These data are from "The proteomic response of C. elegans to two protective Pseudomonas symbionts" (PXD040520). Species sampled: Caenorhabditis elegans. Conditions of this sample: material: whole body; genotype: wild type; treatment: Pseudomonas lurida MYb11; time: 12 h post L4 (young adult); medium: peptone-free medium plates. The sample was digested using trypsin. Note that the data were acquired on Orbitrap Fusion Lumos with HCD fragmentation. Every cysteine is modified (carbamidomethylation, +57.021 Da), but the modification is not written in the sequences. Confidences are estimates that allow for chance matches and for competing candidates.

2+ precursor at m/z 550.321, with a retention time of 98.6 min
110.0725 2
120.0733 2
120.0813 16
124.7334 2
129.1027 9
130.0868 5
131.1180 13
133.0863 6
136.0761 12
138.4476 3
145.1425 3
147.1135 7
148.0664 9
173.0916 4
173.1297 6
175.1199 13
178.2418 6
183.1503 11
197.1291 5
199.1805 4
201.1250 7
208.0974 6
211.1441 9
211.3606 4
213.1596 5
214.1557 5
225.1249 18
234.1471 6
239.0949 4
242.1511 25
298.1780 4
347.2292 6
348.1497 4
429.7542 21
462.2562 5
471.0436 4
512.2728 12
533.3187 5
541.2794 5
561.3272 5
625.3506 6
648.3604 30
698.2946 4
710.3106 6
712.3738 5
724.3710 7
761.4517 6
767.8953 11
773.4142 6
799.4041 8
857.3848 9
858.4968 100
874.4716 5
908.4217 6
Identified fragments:
* 147.11 = y1
* 234.15 = y2
* 347.23 = y3
* 462.26 = y4
* 561.33 = y5
* 648.36 = y6
* 761.45 = y7
* 858.50 = y8
* 429.75 = y8++
* 242.15 = b2
* 129.10 = y1-H2O
* 130.09 = y1-NH3
* 225.12 = b2-NH3
* 214.16 = a2
* 173.13 = internal IS-CO
* 183.15 = internal PI-CO
* 201.13 = internal IS
* 211.14 = internal PI
* 298.18 = internal PIS
* 512.27 = internal PISVD
Assignment: LQPISVDLSK (near certain)
Mods: none
Molecular formula: C49H86N12O16
Monoisotopic mass: 1098.6285 Da
Explained intensity: 59%
Cleavages seen: 8 of 9
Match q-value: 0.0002
Species: Caenorhabditis elegans
Residues the ladder does not order: L1-Q2